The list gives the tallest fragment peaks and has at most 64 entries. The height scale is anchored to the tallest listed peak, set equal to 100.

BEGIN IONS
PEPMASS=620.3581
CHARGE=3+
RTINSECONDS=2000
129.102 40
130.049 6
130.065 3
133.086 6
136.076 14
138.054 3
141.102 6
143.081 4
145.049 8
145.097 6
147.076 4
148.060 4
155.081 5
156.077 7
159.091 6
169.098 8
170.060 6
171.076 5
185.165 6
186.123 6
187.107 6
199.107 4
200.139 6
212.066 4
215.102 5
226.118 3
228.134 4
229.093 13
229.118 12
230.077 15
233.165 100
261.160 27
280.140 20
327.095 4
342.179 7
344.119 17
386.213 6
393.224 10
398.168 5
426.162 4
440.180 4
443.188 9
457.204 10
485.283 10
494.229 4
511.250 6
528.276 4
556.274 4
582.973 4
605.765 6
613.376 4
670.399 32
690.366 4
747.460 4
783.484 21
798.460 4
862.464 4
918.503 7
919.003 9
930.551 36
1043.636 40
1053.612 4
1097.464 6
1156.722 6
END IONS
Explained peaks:
m/z 386.213: y3
m/z 485.283: y4
m/z 613.376: y5
m/z 670.399: y6
m/z 783.484: y7
m/z 930.551: y8
m/z 1043.636: y9
m/z 1156.722: y10
m/z 261.160: b2
m/z 233.165: a2
m/z 186.123: internal GK
m/z 187.107: internal VD-CO
m/z 200.139: internal NI-CO
m/z 215.102: internal VD
m/z 228.134: internal NI
m/z 229.093: internal NN
m/z 230.077: internal DN
m/z 342.179: internal NNI
m/z 344.119: internal DNN
m/z 443.188: internal VDNN
m/z 457.204: internal DNNI
Possible peptides:
#1 FIVDNNILFLGKVNRP (very high)
Chemical formula: C87H139N23O22
Error: +3.2 ppm
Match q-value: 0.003
Source protein: Plasma serine protease inhibitor (SERPINA5, P05154)
Residues: 391-406
Protein's organism: Homo sapiens
Residues the ladder does not order: F1-I2, V3-N6, N14-P16

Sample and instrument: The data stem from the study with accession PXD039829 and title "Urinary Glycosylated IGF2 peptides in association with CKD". Sample from Homo sapiens. Experimental condition: material: urine; method: CE-MS/MS, Orbitrap Velos, positive mode, HCD. Digestion protocol: none (no protease).